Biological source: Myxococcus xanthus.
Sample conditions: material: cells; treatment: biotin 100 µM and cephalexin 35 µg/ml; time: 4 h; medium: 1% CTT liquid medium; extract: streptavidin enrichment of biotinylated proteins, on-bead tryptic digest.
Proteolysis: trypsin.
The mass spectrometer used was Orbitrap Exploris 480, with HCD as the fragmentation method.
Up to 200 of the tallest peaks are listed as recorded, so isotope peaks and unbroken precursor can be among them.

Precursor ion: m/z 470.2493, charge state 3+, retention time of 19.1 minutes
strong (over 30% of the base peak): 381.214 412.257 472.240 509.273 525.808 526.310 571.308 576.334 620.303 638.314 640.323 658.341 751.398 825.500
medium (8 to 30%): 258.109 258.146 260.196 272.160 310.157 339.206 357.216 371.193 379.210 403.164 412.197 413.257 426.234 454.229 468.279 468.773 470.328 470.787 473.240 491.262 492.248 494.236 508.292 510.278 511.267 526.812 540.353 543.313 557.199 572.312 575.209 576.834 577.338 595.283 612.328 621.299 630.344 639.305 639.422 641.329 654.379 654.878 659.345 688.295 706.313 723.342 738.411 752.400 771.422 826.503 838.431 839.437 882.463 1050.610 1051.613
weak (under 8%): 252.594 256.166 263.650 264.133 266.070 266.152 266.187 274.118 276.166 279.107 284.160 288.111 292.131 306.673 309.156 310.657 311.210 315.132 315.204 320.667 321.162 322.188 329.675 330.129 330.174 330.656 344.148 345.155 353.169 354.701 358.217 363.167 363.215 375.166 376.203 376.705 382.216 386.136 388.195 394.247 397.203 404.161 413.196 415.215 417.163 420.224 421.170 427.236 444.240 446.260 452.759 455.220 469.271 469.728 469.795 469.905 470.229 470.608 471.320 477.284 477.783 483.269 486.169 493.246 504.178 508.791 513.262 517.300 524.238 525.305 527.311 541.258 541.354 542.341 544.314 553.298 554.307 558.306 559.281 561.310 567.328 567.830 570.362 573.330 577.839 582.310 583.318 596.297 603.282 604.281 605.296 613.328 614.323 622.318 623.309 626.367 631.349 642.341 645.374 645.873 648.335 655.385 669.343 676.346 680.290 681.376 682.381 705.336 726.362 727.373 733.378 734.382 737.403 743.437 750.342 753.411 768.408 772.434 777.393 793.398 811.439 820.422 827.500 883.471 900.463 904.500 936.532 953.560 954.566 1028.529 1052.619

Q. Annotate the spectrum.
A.
381.214 y3
509.273 y4
638.314 y5
751.398 y6
376.203 y6^2
838.431 y7
357.216 b3
472.240 b4
571.308 b5
658.341 b6
329.675 b6^2
771.422 b7
900.463 b8
1028.529 b9
596.297 b10^2
491.262 y4-H2O
492.248 y4-NH3
620.303 y5-H2O
820.422 y7-H2O
339.206 b3-H2O
454.229 b4-H2O
553.298 b5-H2O
320.667 b6-H2O^2
321.162 b6-NH3^2
882.463 b8-H2O
623.309 b11-NH3^2
543.313 a5
630.344 a6
258.109 internal-EQ
264.133 internal-QY-CO
292.131 internal-QY
330.129 internal-DDV
344.148 internal-LDD
363.167 internal-QYA
371.193 internal-LEQ
403.164 internal-EQY-H2O
417.163 internal-DDVS
421.170 internal-EQY
358.217 b3 M+1
376.705 y6^2 M+1
382.216 y3 M+1
473.240 b4 M+1
510.278 y4 M+1
544.314 a5 M+1
572.312 b5 M+1
631.349 a6 M+1
659.345 b6 M+1
752.400 y6 M+1
839.437 y7 M+1
883.471 b8-H2O M+1

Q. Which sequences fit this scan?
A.
- KLDDVSLEQYAK | 99%
Another precursor seems to contribute: VGVTPQWVKPPAK/3 at m/z 469.61, with b3 256.166, y3 315.204, y4 412.257, y5 540.353, y6 639.422, b7 768.408, y7 825.500, y8 953.560, y9 1050.610